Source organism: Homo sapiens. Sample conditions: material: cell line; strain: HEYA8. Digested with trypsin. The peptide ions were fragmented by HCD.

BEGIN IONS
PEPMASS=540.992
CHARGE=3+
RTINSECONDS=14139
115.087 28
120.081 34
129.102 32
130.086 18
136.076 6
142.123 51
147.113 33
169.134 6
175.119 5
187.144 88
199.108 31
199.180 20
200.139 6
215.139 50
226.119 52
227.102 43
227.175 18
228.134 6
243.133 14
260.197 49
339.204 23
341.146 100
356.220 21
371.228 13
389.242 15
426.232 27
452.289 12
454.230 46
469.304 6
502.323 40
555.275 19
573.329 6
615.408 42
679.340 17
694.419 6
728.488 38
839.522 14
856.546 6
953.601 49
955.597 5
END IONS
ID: ITPENLPQILLQ[Deamidated]LK
Chance of being right: 0.99
Share of listed intensity explained: 84%; Bonds covered: 10 of 13; Organism: Homo sapiens
Interpreted peaks: 341.15 is internal PEN | 187.14 is a2 | 226.12 is internal PQ | 215.14 is b2 | 953.60 is y8 | 260.20 is y2 | 454.23 is internal PENL | 227.10 is internal PE | 615.41 is y5 | 502.32 is y4 | 728.49 is y6 | 147.11 is y1 | 129.10 is y1-H2O | 199.11 is internal TP | 339.20 is internal LPQ | 356.22 is internal LLQ[Deamidated] | 199.18 is internal IL-CO | 555.28 is b5 | 130.09 is y1-NH3 | 227.18 is internal IL | 679.34 is internal PENLPQ | 389.24 is y3 | 243.13 is internal LQ[Deamidated] | 839.52 is y7-NH3 | 371.23 is y3-H2O | 452.29 is internal LPQI | 469.30 is internal ILLQ[Deamidated] | 228.13 is internal NL | 856.55 is y7 | 200.14 is internal NL-CO